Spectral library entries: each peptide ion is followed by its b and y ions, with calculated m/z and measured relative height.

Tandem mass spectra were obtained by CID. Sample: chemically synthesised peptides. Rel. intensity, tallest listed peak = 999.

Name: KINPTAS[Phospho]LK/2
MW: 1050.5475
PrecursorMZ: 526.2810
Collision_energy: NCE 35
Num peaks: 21
227.145 10 b(4)^2
242.186 210 b(2)
249.620 30 y(4)^2
260.197 220 y(2)
277.668 20 b(5)^2
300.144 20 y(5)^2
313.187 40 b(6)^2
348.670 30 y(6)^2
356.229 460 b(3)
427.195 160 y(3)
453.282 70 b(4)
462.234 160 y(8)^2
498.232 340 y(4)
554.330 60 b(5)
599.280 170 y(5)
625.367 140 b(6)
696.333 999 y(6)
792.365 120 b(7)
810.376 509 y(7)
905.449 110 b(8)
923.460 599 y(8)

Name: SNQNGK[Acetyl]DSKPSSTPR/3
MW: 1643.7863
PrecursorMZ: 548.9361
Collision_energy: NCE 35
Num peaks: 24
202.082 110 b(2)
272.172 10 y(2)
322.672 290 y(6)^2
330.141 50 b(3)
373.219 20 y(3)
386.719 80 y(7)^2
430.235 370 y(8)^2
444.184 70 b(4)
460.251 50 y(4)
487.749 180 y(9)^2
501.205 90 b(5)
572.801 60 y(10)^2
593.278 20 b(11)^2
601.312 480 y(11)^2
644.336 629 y(6)
658.334 999 y(12)^2
671.311 60 b(6)
722.363 789 y(13)^2
735.845 20 b(14)^2
779.384 20 y(14)^2
786.338 120 b(7)
859.463 10 y(8)
873.370 30 b(8)
1001.465 30 b(9)

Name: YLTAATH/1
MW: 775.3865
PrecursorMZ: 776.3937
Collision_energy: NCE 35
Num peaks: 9
257.124 658 y(2)
328.162 512 y(3)
378.202 171 b(3)
399.199 341 y(4)
449.239 122 b(4)
500.246 999 y(5)
520.277 366 b(5)
613.330 97 y(6)
621.324 779 b(6)

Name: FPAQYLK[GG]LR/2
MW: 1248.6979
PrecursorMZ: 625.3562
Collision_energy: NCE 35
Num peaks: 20
245.128 110 b(2)
288.203 140 y(2)
316.166 90 b(3)
322.216 10 y(4)^2
403.748 50 y(5)^2
444.224 150 b(4)
467.777 50 y(6)^2
503.296 190 y(7)^2
530.341 320 y(3)
538.300 50 b(8)^2
551.822 999 y(8)^2
607.287 579 b(5)
643.425 500 y(4)
720.372 80 b(6)
806.488 749 y(5)
934.547 330 y(6)
962.509 80 b(7)
1005.584 460 y(7)
1075.594 90 b(8)
1102.637 120 y(8)

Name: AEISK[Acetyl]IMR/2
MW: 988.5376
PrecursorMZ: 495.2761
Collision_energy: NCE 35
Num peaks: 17
175.119 160 y(1)
201.087 490 b(2)
286.158 50 b(5)^2
295.178 40 y(4)^2
306.159 430 y(2)
314.171 220 b(3)
338.694 20 y(5)^2
395.236 839 y(6)^2
401.203 80 b(4)
419.243 280 y(3)
459.758 60 y(7)^2
571.309 120 b(5)
589.349 190 y(4)
676.381 989 y(5)
684.393 280 b(6)
789.465 999 y(6)
815.433 260 b(7)